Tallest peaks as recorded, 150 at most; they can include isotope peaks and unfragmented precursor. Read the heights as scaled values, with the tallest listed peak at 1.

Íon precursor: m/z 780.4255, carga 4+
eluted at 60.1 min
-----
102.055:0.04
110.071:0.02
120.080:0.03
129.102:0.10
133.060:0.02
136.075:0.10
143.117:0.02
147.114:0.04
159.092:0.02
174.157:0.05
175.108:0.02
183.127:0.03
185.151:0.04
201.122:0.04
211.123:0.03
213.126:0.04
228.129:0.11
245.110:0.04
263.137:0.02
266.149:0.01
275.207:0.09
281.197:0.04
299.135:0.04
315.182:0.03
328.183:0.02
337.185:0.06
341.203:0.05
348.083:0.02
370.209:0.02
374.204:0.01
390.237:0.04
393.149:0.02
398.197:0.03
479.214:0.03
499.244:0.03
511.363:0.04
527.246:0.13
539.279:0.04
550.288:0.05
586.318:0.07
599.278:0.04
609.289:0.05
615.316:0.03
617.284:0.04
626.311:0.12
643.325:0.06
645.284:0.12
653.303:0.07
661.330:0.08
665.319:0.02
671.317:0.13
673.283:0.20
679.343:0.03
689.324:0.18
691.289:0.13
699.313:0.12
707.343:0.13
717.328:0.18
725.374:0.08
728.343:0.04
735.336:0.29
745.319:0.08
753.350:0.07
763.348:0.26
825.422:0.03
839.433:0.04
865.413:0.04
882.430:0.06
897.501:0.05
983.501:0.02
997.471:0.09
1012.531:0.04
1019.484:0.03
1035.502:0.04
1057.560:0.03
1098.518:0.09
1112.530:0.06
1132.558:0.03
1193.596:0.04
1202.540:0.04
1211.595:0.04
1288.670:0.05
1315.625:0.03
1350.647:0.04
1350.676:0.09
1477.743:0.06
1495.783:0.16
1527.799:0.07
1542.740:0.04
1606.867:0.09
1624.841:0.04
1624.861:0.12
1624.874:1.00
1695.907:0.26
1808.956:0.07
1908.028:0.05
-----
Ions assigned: y1 +K 147.114 | y2 +K 275.207 | y3 +N[+0.9840] 390.237 | y8 897.501 | y9 +D 1012.531 | y11 +YL 1288.670 | y14 +PAA 1527.799 | y15 +P 1624.874 | y16 +A 1695.907 | y17 +I 1808.956 | y18 +V 1908.028 | b2 +LN 228.129 | b6 586.318 | b10 983.501 | b11 +E 1112.530 | b12 +V 1211.595 | y1-H2O 129.102 | y15-H2O 1606.867 | y16-H2O^2 839.433 | b12-H2O 1193.596 | b29-H2O^2 1477.743 | internal APP 266.149 | internal VEV 328.183 | internal APPA 337.185 | internal PSNV 398.197 | internal PSNVEV 626.311 | E immonium 102.055 | H immonium 110.071 | Y immonium 136.075
Candidate: LNSASIPSNVEVVIAPPAAYLDHAVSLN[+0.9840]KK
Chance of being right: 0.85
Modified residues: deamidation on N28; Chemical formula: C140H228N36O44; Theoretical neutral mass: 3117.6710 Da; Intensity explained: 39%; Backbone bonds with an ion: 15 of 29; Measured neutral mass: 3117.673 Da

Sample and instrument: Cleavage enzyme: trypsin.